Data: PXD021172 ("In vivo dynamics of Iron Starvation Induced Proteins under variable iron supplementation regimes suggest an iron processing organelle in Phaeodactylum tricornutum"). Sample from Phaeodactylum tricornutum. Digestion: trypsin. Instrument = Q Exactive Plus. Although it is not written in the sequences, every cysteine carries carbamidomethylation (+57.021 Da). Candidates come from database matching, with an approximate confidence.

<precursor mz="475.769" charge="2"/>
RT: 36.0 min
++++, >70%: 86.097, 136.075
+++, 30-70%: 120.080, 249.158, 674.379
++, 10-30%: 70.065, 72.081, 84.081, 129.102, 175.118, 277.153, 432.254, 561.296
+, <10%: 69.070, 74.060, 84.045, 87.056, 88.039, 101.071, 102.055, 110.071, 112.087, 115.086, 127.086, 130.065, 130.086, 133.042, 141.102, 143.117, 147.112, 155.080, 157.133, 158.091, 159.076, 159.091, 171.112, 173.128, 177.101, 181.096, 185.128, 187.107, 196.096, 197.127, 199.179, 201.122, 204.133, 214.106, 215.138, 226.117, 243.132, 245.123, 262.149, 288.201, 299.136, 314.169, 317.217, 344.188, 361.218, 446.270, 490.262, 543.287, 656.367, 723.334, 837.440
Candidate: LYLEAVSR (99%)
Molecular formula: C43H71N11O13 | Calculated mass: 949.5233 Da | Share of listed intensity explained: 71% | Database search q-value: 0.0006
Fragment ions: 72.081: imm. V | 84.045: imm. E-H2O | 86.097: imm. L/I | 102.055: imm. E | 112.087: imm. R-NH3 | 136.075: imm. Y | 143.117: int(AV-CO) | 158.091: y(1)-NH3 | 171.112: int(AV) | 175.118: y(1) | 187.107: int(VS) | 215.138: int(LE-CO) | 243.132: int(LE) | 245.123: y(2)-NH3 | 249.158: a(2) | 262.149: y(2) | 277.153: b(2) | 314.169: int(LEA) | 344.188: y(3)-NH3 | 361.218: y(3) | 432.254: y(4) | 543.287: y(5)-H2O | 561.296: y(5) | 656.367: y(6)-H2O | 674.379: y(6) | 837.440: y(7)